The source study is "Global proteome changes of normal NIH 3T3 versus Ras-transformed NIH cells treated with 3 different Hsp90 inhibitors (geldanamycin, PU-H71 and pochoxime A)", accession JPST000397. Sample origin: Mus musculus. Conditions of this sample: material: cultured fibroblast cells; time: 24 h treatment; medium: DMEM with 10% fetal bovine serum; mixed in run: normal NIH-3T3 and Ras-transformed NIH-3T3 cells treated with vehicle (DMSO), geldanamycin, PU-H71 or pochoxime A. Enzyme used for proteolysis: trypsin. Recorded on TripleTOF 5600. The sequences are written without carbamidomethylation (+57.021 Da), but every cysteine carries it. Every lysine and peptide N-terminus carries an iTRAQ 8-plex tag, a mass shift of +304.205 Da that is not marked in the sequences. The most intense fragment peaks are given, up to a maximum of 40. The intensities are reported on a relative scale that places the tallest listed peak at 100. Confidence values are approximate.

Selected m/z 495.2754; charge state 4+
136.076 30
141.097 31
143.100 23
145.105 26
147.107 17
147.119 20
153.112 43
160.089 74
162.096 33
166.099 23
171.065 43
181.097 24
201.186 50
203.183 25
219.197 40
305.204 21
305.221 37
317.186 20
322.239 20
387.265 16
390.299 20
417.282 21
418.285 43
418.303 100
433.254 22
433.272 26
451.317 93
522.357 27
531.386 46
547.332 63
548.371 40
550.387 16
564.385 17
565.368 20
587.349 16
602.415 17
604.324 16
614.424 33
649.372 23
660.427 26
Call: LLTFM[Oxidation]GMAVENK, 55%; LLTFMGM[Oxidation]AVENK, 35%
Localization is not certain.
Protein's organism: Mus musculus
Fragment assignments under the best match:
451.317	y1+
565.368	y2+
418.303	b1+
531.386	b2+
614.424	b3-H2O+
390.299	a1+